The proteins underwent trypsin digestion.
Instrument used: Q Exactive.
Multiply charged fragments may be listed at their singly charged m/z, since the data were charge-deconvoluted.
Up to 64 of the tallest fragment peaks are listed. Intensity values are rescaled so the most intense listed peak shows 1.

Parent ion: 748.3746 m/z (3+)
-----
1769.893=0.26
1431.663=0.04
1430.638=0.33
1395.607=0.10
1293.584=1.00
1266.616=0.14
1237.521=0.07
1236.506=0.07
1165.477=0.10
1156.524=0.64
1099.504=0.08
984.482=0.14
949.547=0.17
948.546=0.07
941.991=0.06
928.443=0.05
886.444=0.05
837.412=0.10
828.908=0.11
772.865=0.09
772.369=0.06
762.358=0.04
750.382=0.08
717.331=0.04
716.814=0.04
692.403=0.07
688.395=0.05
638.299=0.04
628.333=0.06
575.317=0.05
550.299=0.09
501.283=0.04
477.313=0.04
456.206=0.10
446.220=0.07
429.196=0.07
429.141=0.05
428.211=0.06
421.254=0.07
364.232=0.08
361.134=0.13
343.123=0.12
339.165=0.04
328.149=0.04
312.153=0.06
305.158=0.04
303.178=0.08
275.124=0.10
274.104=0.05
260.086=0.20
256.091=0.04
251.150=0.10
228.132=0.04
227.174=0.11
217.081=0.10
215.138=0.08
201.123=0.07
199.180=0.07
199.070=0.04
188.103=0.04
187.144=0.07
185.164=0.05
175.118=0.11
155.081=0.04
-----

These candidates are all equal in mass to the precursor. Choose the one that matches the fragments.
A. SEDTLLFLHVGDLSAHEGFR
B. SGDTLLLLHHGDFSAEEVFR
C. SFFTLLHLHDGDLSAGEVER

Option B.

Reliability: firm
Peak annotations: 175.118 = y1 | 421.254 = y3 | 550.299 = y4 | 750.382 = y6 | 837.412 = y7 | 984.482 = y8 | 1099.504 = y9 | 1156.524 = y10 | 1293.584 = y11 | 1430.638 = y12 | 772.369 = y13^2 | 828.908 = y14^2 | 1769.893 = y15 | 941.991 = y16^2 | 260.086 = b3 | 361.134 = b4 | 305.158 = y2-NH3 | 638.299 = y11-H2O^2 | 343.123 = b4-H2O | 456.206 = b5-H2O | 187.144 = int TL-CO | 199.070 = int DT-H2O | 199.180 = int LL-CO | 215.138 = int TL | 217.081 = int DT | 227.174 = int LL | 251.150 = int LH | 256.091 = int GDT-H2O | 274.104 = int GDT | 275.124 = int HH | 364.232 = int LLH | 429.196 = int AEEV | 772.865 = y13^2 isotope